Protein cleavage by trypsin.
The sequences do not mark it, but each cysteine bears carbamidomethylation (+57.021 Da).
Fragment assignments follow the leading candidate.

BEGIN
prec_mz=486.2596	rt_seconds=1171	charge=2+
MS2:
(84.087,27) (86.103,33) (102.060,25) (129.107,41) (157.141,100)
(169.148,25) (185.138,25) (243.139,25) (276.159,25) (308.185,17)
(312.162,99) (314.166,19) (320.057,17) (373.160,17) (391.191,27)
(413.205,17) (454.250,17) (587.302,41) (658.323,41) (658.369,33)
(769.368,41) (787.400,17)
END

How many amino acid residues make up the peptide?
Residues: 9.

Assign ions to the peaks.
y2 +EK 276.159 | y3 +D 391.191 | y5 +PV 587.302 | y6 +A 658.323 | y7 +E 787.400 | b3 +ALE 314.166 | y3-H2O 373.160 | y7-H2O 769.368 | a2 157.141 | internal PVD 312.162

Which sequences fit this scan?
{"ALEAPVDEK": "99%"}

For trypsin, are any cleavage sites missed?
None present.

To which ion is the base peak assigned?
Ion a2 is the peak at m/z 157.141: the first 2 residues (AL), charge 1+, minus CO.

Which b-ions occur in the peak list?
b3.